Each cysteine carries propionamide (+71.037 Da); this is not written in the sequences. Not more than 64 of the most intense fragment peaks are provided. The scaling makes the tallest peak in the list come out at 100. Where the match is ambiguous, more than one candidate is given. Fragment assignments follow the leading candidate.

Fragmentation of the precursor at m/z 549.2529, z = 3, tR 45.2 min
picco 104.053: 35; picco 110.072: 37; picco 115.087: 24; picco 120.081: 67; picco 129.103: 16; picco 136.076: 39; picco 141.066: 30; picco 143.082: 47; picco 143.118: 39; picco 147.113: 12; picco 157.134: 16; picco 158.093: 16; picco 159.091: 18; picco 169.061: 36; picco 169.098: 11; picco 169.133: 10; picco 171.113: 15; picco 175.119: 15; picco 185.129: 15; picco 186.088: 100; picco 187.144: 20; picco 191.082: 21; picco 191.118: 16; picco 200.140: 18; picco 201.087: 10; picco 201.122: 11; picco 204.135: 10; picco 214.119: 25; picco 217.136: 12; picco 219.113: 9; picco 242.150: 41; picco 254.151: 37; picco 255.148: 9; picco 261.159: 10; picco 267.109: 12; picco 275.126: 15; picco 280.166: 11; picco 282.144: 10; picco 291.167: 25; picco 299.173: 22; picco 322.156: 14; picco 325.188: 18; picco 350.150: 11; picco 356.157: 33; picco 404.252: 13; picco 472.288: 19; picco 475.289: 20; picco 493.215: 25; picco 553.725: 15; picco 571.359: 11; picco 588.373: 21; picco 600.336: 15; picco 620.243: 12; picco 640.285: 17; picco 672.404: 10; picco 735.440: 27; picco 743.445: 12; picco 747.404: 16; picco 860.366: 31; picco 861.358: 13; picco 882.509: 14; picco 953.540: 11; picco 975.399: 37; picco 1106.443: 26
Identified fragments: 104.053 is immonium M; 110.072 is immonium H; 120.081 is immonium F; 136.076 is immonium Y; 143.118 is int(GL-CO); 157.134 is int(LA-CO); 158.093 is a2; 169.061 is b2-NH3; 171.113 is int(GL); 185.129 is int(LA); 186.088 is b2; 201.087 is y2-H2O; 242.150 is int(LAG); 267.109 is int(HE); 275.126 is int(HH); 282.144 is b3-NH3; 299.173 is b3; 356.157 is y3; 493.215 is y4; 553.725 is y9(2+); 640.285 is y5; 860.366 is y7; 975.399 is y8; 1106.443 is y9
Possible peptides: {"ANLAGLMDGYFHHEA": 0.99}
Monoisotopic mass: 1644.7355 Da; Precursor error: +0.8 ppm; Share of listed intensity explained: 51%; Specificity: one end was not made by the enzyme; Residues the ladder does not order: A1-N2, A4-L6, G9-Y10, H13-A15

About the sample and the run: Digest: trypsin. Instrument used: Q Exactive.